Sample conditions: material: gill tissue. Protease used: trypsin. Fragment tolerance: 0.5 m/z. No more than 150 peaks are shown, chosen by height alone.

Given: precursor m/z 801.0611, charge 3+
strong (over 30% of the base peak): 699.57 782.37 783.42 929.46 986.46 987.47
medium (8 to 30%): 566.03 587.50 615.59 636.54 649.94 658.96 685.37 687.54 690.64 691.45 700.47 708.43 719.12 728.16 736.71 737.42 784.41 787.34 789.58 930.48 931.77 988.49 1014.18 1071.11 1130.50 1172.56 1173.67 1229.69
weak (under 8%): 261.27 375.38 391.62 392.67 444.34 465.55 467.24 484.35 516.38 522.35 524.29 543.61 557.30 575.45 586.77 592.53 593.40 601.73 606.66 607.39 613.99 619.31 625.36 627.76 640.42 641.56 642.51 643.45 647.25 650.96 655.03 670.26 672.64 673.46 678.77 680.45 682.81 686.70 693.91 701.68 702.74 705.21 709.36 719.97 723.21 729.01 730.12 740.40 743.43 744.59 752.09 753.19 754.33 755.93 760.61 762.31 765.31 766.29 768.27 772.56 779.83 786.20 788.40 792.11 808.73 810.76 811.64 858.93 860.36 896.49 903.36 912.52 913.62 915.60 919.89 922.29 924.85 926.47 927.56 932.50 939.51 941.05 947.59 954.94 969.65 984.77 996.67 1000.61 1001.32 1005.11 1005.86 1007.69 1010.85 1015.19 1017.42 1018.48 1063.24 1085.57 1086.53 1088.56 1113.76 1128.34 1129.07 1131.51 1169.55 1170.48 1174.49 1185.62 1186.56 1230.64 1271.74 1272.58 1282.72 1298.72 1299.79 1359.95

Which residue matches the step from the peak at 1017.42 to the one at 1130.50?
With a residue mass of 113.08, leucine or isoleucine (L/I) matches the gap of 113.08.

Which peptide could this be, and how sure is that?
  TTLKNDNDDIVSVGFPYFNNK (99%)

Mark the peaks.
444.34 (b4), 522.35 (y4), 566.03 (b10²⁺), 615.59 (b11²⁺), 636.54 (y11²⁺), 649.94 (b12-H2O²⁺), 658.96 (b12²⁺), 685.37 (y5), 699.57 (b13-H2O²⁺), 708.43 (b13²⁺), 736.71 (b14²⁺), 782.37 (y6), 783.42 (y6 M+1), 787.34 (b7), 788.40 (b7 M+1), 929.46 (y7), 930.48 (y7 M+1), 986.46 (y8), 987.47 (y8 M+1), 1014.18 (b18²⁺), 1017.42 (b9), 1018.48 (b9 M+1), 1071.11 (b19²⁺), 1085.57 (y9), 1086.53 (y9 M+1), 1130.50 (b10), 1131.51 (b10 M+1), 1172.56 (y10), 1173.67 (y10 M+1), 1229.69 (b11), 1230.64 (b11 M+1)

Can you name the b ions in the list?
b4, b7, b9, b10, b11, b12, b13, b14, b18 and b19.